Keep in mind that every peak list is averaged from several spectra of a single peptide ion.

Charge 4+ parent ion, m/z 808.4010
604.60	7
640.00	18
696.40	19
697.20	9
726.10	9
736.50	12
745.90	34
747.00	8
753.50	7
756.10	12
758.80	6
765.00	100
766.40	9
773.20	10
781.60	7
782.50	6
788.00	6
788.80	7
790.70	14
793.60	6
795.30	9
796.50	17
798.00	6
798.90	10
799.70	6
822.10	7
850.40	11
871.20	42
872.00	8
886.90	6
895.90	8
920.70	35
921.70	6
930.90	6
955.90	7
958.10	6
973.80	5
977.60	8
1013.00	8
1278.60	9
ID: IAEQNQSC[Carbamidomethyl]FEALVVLGC[Carbamidomethyl]LHASDSKPDLTK
ID confidence: 90%
Competing matches: none
Modifications: carbamidomethylation on C8 and carbamidomethylation on C17; Bonds covered: 7 of 28; Protein match: Tetratricopeptide repeat protein 1 (tpr1, O42668); Protein positions: 386-414; Protein's organism: Schizosaccharomyces pombe
Assignments: 640.00 b11++, 696.40 b12++, 736.50 y13++, 745.90 b13++, 753.50 b7-H2O, 756.10 y14-H2O++, 765.00 y14++, 795.30 b14++, 871.20 y16++, 920.70 y17++, 1013.00 y19++, 1278.60 b11

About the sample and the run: Taxon: Schizosaccharomyces pombe. Fragmentation | CID. Fragment m/z values are accurate only to about 0.5.